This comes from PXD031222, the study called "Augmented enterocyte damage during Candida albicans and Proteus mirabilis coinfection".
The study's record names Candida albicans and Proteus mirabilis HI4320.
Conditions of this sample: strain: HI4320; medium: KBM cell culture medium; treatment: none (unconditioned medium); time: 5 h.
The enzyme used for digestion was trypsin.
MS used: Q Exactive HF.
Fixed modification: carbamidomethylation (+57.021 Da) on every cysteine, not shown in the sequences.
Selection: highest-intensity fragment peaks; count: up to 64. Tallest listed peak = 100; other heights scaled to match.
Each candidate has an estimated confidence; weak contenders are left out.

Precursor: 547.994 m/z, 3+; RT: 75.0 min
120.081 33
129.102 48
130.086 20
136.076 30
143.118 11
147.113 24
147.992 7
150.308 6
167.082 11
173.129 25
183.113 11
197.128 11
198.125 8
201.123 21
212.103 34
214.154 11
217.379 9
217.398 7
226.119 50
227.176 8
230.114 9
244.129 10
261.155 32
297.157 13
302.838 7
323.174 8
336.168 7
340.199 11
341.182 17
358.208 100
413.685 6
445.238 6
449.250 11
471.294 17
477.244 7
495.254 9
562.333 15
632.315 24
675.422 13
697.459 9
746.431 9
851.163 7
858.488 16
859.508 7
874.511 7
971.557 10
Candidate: ISPQAPTHILIIPNK [high]
Modified residues: none
Chemical formula: C76H128N20O20
Calculated mass: 1640.9614 Da
Bond coverage: 6 of 14
Protein match: Nucleotide-binding protein (PMI0869, B4EVE3)
Position in protein: 32-46
Neutral mass: 1640.960 Da
Interpreted peaks: y3 358.208 | y1-H2O 129.102 | y2 261.155 | a2 173.129 | y1 147.113 | internal PQAPTH 632.315 | b2 201.123 | y1-NH3 130.086 | y3-NH3 341.182 | y4 471.294 | internal PTHIL 562.333 | internal PTHILI 675.422 | internal PQA 297.157 | internal PTHI 449.250 | y3-H2O 340.199 | b2-H2O 183.113 | y2-NH3 244.129 | y6 697.459 | internal PQAPT 495.254 | internal PTH 336.168